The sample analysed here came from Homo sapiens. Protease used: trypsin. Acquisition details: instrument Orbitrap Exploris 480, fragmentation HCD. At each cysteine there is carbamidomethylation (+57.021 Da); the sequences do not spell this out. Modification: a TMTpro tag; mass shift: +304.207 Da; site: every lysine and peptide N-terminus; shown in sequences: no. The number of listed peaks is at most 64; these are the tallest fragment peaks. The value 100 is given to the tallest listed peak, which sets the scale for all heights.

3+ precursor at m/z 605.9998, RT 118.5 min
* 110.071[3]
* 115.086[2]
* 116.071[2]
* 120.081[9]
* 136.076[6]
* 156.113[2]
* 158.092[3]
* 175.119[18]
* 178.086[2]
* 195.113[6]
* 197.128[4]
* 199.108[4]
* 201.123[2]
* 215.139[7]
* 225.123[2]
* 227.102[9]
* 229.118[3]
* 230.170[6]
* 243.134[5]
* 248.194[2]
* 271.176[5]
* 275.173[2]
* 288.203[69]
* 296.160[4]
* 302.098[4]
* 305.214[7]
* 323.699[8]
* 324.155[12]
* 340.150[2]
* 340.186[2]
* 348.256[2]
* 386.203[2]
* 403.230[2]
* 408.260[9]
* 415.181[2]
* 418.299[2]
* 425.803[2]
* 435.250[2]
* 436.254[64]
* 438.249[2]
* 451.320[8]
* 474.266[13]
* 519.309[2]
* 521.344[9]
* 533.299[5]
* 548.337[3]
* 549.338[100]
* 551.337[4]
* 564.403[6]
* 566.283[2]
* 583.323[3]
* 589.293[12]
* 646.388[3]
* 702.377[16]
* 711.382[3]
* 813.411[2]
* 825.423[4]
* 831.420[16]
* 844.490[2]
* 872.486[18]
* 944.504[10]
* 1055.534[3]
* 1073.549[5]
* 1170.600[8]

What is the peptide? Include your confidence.
MLPPEIELDADLR, very high, 99%

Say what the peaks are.
y1-NH3+ at 158.092; y1+ at 175.119; PP internal at 195.113; PE-CO internal at 199.108; LD-CO internal at 201.123; EI-CO internal at 215.139; EI-H2O internal at 225.123; PE internal at 227.102; LD internal at 229.118; EI internal at 243.134; y2-NH3+ at 271.176; y2+ at 288.203; DAD internal at 302.098; intact tag at 305.214; PPE internal at 324.155; PEI internal at 340.186; y3-NH3+ at 386.203; y3+ at 403.230; a1+ at 408.260; LDAD internal at 415.181; b1+ at 436.254; y4+ at 474.266; a2+ at 521.344; b2+ at 549.338; PPEIE internal at 566.283; y5+ at 589.293; b3+ at 646.388; y6+ at 702.377; y7-H2O+ at 813.411; y7+ at 831.420; a5+ at 844.490; b5+ at 872.486; y8+ at 944.504; y9-H2O+ at 1055.534; y9+ at 1073.549; y10+ at 1170.600

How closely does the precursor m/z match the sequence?
The theoretical value, m/z 605.9997, yields a relative error of +0.2 ppm.

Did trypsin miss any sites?
No missed cleavages.

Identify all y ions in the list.
y1, y2, y3, y4, y5, y6, y7, y8, y9 and y10.

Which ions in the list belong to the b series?
b1, b2, b3 and b5.